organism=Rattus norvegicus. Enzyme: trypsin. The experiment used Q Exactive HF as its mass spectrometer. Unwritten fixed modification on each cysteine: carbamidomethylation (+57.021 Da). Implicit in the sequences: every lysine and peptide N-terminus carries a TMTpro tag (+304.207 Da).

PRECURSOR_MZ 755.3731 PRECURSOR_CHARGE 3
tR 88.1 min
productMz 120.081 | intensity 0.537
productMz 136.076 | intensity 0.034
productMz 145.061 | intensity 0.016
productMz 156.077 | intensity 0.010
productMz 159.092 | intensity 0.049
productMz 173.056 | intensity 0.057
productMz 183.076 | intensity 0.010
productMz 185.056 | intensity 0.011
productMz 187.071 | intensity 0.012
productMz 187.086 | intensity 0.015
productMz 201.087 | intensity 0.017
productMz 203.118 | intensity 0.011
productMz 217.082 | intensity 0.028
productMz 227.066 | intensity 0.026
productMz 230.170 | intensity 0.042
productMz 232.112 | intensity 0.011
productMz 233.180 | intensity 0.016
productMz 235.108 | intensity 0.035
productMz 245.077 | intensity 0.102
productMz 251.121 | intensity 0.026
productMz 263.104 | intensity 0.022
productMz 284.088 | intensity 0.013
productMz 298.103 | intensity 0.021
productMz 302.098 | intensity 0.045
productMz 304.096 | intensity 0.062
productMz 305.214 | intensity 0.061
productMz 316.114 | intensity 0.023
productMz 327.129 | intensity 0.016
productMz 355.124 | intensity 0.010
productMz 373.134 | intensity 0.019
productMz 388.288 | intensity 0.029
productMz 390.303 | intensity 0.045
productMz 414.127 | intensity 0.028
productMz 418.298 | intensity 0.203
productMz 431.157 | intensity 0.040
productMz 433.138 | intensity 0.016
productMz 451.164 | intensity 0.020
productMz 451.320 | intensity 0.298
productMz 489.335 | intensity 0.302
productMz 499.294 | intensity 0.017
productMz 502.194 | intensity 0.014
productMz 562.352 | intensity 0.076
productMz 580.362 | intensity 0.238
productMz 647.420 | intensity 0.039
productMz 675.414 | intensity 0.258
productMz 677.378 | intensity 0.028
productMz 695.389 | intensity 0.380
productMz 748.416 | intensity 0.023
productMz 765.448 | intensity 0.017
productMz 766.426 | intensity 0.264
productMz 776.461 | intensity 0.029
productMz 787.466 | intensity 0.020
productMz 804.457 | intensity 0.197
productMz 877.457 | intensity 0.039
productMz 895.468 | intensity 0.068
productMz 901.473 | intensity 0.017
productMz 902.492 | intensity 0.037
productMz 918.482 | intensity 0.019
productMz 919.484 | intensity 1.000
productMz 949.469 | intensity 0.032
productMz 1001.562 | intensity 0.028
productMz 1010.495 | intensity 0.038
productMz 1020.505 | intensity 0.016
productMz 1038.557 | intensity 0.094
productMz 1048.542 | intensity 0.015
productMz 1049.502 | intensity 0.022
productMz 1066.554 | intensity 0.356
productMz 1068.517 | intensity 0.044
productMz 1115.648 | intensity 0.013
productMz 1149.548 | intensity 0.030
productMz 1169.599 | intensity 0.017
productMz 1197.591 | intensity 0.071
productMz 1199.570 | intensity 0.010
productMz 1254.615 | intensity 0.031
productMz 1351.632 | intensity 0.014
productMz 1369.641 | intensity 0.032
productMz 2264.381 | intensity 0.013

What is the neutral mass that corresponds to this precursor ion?
Take the m/z, subtract 1.00728, multiply what remains by 3, and you get 2263.097 Da.

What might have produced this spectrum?
  IAWEDFMGDEADEK (prob. 99%)

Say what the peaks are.
451.320 y1, 580.362 y2, 695.389 y3, 766.426 y4, 895.468 y5, 1010.495 y6, 418.298 b1, 489.335 b2, 675.414 b3, 804.457 b4, 919.484 b5, 1066.554 b6, 1197.591 b7, 1254.615 b8, 1369.641 b9, 562.352 y2-H2O, 677.378 y3-H2O, 748.416 y4-H2O, 877.457 y5-H2O, 1049.502 y7-H2O, 901.473 b5-H2O, 1048.542 b6-H2O, 1351.632 b9-H2O, 390.303 a1, 647.420 a3, 776.461 a4, 1038.557 a6, 1169.599 a7, 145.061 internal GD-CO, 173.056 internal GD, 183.076 internal EA-H2O, 187.071 internal AD, 201.087 internal EA, 217.082 internal ED-CO, 227.066 internal ED-H2O, 235.108 internal DF-CO, 245.077 internal ED, 263.104 internal DF, 284.088 internal GDE-H2O, 298.103 internal DEA-H2O, 302.098 internal GDE, 304.096 internal MGD, 316.114 internal DEA, 373.134 internal GDEA, 431.157 internal WED, 433.138 internal MGDE, 451.164 internal DFMG, 502.194 internal AWED, 120.081 Imm-F, 159.092 Imm-W, 305.214 cleaved tag

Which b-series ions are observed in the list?
b1, b2, b3, b4, b5, b6, b7, b8 and b9.

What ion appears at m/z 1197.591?
The ion b7 gives the peak at m/z 1197.591; it corresponds to the first 7 residues (IAWEDFM), charge 1+.